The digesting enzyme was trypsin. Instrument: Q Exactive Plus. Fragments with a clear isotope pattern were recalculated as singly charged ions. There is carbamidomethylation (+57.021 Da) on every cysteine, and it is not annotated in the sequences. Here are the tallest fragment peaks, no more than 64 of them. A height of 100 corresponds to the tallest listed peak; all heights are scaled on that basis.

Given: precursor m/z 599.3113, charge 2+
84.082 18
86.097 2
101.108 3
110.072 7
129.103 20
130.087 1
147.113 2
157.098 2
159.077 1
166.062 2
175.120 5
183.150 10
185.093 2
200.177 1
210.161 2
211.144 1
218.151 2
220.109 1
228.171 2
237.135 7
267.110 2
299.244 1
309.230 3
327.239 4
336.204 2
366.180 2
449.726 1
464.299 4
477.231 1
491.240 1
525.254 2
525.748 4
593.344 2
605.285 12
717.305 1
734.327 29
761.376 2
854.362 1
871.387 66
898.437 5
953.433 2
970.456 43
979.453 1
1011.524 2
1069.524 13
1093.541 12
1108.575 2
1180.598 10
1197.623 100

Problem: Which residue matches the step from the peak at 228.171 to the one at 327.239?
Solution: With a residue mass of 99.068, valine (V) matches the gap of 99.068.

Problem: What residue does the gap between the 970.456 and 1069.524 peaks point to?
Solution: The separation is 99.068, consistent with valine (V) at residue mass 99.068.

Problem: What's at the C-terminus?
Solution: Arginine, symbol R.

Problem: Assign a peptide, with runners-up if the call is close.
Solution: KVVHENMNAR (prob. 99%)

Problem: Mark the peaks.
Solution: 84.082: K-NH3 immonium | 101.108: a1 | 110.072: H immonium | 175.120: y1 | 200.177: a2 | 210.161: b2-H2O | 211.144: b2-NH3 | 228.171: b2 | 237.135: int. VH | 267.110: int. HE | 299.244: a3 | 309.230: b3-H2O | 327.239: b3 | 336.204: int. VVH | 366.180: int. VHE | 464.299: b4 | 491.240: y4 | 593.344: b5 | 605.285: y5 | 717.305: y6-NH3 | 734.327: y6 | 854.362: y7-NH3 | 871.387: y7 | 953.433: y8-NH3 | 970.456: y8 | 1069.524: y9 | 1197.623: precursor